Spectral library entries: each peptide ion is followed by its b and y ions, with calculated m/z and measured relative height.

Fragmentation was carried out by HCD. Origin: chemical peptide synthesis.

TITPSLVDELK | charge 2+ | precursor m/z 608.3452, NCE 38
147.113/16 [y1]
215.139/100 [b2]
260.197/26 [y2]
316.187/16 [b3]
389.239/15 [y3]
450.755/30 [y8++]
501.279/3 [y9++]
504.266/34 [y4]
603.335/33 [y5]
716.419/24 [y6]
803.451/50 [y7]
827.451/1 [b8]
900.504/66 [y8]
1001.551/29 [y9]

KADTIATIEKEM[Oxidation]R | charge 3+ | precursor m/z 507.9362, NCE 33
175.119/40 [y1]
200.139/32 [b2]
290.150/22 [y4++]
300.671/6 [b6++]
315.166/17 [b3]
322.154/44 [y2]
351.195/6 [b7++]
354.671/14 [y5++]
411.213/24 [y6++]
416.214/18 [b4]
451.197/48 [y3]
461.737/24 [y7++]
497.255/43 [y8++]
529.298/38 [b5]
553.797/17 [y9++]
579.292/71 [y4]
600.335/46 [b6]
600.827/4 [b11++]
604.321/20 [y10++]
661.835/45 [y11++]
697.353/86 [y12++]
701.383/62 [b7]
708.334/100 [y5]
814.467/13 [b8]
821.419/29 [y6]
922.466/32 [y7]
943.509/6 [b9]
993.503/32 [y8]
1106.587/3 [y9]

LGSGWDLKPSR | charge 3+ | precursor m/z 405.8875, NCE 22
171.113/8 [b2]
175.119/1 [y1]
180.106/1 [y3++]
244.153/1 [y4++]
258.145/1 [b3]
300.695/7 [y5++]
358.208/1 [y6++]
359.204/10 [y3]
451.248/3 [y7++]
479.759/7 [y8++]
487.299/3 [y4]
523.275/40 [y9++]
551.786/100 [y10++]
600.383/2 [y5]
616.273/3 [b6]
715.410/3 [y6]
729.357/1 [b7]
958.510/1 [y8]

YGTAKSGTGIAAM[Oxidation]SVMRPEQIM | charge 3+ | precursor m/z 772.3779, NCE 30
150.058/61 [y1]
221.092/15 [b2]
263.142/52 [y2]
322.140/18 [b3]
391.201/7 [y3]
393.177/14 [b4]
412.201/5 [b9++]
468.743/29 [b10++]
504.261/53 [b11++]
521.272/18 [b5]
539.780/33 [b12++]
608.304/13 [b6]
613.298/10 [b13++]
617.296/18 [y5]
656.814/5 [b14++]
766.373/6 [b8]
773.397/100 [y6]
823.394/55 [b9]
849.919/49 [b17++]
904.438/47 [y7]
936.479/50 [b10]
962.966/27 [b19++]
1003.506/18 [y8]
1026.996/82 [b20++]
1078.553/40 [b12]
1083.538/10 [b21++]
1090.538/30 [y9]
1237.574/14 [y10]

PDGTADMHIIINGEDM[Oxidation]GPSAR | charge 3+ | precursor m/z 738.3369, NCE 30
175.119/8 [y1]
213.087/27 [b2]
270.108/9 [b3]
413.163/100 [b8++]
430.241/4 [y4]
469.705/75 [b9++]
487.262/19 [y5]
526.247/25 [b10++]
557.220/17 [b6]
582.790/4 [b11++]
634.298/20 [y6]
688.261/15 [b7]
749.325/13 [y7]
763.375/9 [y14++]
825.320/44 [b8]
878.367/5 [y8]
935.389/27 [y9]
938.404/21 [b9]
1000.962/12 [y19++]
1049.432/42 [y10]
1051.488/14 [b10]
1058.475/16 [y20++]
1162.516/36 [y11]
1275.600/32 [y12]

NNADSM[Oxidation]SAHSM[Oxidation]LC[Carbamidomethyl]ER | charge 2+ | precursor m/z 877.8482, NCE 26
229.093/24 [b2]
300.130/26 [b3]
415.157/26 [b4]
464.192/20 [y3]
502.189/20 [b5]
670.773/100 [y11++]
728.287/29 [y12++]
763.805/28 [y13++]
811.344/61 [y6]
944.353/30 [b9]
948.403/74 [y7]
1019.440/25 [y8]

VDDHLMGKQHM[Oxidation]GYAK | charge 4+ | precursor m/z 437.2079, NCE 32
147.113/80 [y1]
215.103/10 [b2]
218.150/39 [y2]
234.098/3 [b4++]
290.640/3 [b5++]
293.139/2 [y5++]
361.668/14 [y6++]
381.213/8 [y3]
427.214/7 [y11+++]
438.235/41 [y4]
467.188/15 [b4]
472.901/56 [y12+++]
489.745/12 [y8++]
511.243/27 [y13+++]
518.256/55 [y9++]
549.585/100 [y14+++]
580.273/13 [b5]
581.277/7 [b10++]
583.776/75 [y10++]
585.270/31 [y5]
640.318/55 [y11++]
683.306/15 [b12++]
708.847/10 [y12++]
722.329/34 [y6]
850.388/11 [y7]
1035.504/9 [y9]

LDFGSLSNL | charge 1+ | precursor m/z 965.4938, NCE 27
229.118/19 [b2]
246.145/23 [y2]
333.177/27 [y3]
376.187/12 [b3]
433.208/20 [b4]
446.261/23 [y4]
520.240/100 [b5]
533.293/9 [y5]
590.314/12 [y6]
633.324/80 [b6]
720.356/54 [b7]
737.383/36 [y7]
834.399/26 [b8]
852.410/7 [y8]

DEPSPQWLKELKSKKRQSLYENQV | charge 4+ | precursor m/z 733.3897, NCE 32
118.086/27 [y1]
245.077/100 [b2]
246.145/14 [y2]
342.130/4 [b3]
360.188/6 [y3]
429.162/2 [b4]
489.230/2 [y4]
740.399/2 [y12++]
759.762/6 [y18+++]
802.448/5 [y19+++]
804.447/3 [y13++]
814.776/42 [b20+++]
834.799/34 [y20+++]
857.790/31 [b21+++]
860.989/2 [y14++]
863.810/11 [y21+++]
895.805/5 [b22+++]
896.161/25 [y22+++]
939.175/2 [y23+++]
989.558/4 [y16++]
1046.100/5 [y17++]
1139.139/6 [y18++]
1140.129/5 [b19++]
1221.661/12 [b20++]
1251.695/6 [y20++]
1295.211/2 [y21++]

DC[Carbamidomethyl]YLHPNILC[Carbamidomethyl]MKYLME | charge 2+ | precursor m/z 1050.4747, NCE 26
276.065/18 [b2]
279.101/24 [y2]
439.128/42 [b3]
507.229/15 [b8++]
552.212/20 [b4]
555.248/14 [y4]
683.343/15 [y5]
689.271/100 [b5]
774.872/26 [y12++]
854.886/85 [b13++]
911.428/73 [b14++]
976.948/24 [b15++]
992.961/16 [y15++]
1013.451/23 [b8]
1126.535/35 [b9]
1286.566/26 [b10]
1411.678/58 [y11]
1417.606/33 [b11]
1545.701/25 [b12]

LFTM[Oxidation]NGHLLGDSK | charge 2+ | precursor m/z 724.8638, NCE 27
147.113/23 [y1]
234.145/95 [y2]
261.160/34 [b2]
362.207/21 [b3]
406.193/35 [y4]
519.277/24 [y5]
544.264/10 [y10++]
594.788/100 [y11++]
632.361/10 [y6]
668.322/52 [y12++]
817.366/12 [b7]
826.442/8 [y8]
930.450/11 [b8]
940.485/26 [y9]
1043.534/27 [b9]
1087.520/22 [y10]
1188.568/38 [y11]
1215.583/41 [b11]

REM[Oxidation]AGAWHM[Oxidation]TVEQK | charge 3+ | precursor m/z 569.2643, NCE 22
147.113/8 [y1]
275.171/22 [y2]
444.716/19 [y7++]
478.214/27 [b8++]
537.755/6 [y8++]
551.732/15 [b9++]
604.330/6 [y5]
716.311/100 [b12++]
751.365/20 [y6]
780.340/30 [b13++]
818.361/8 [b7]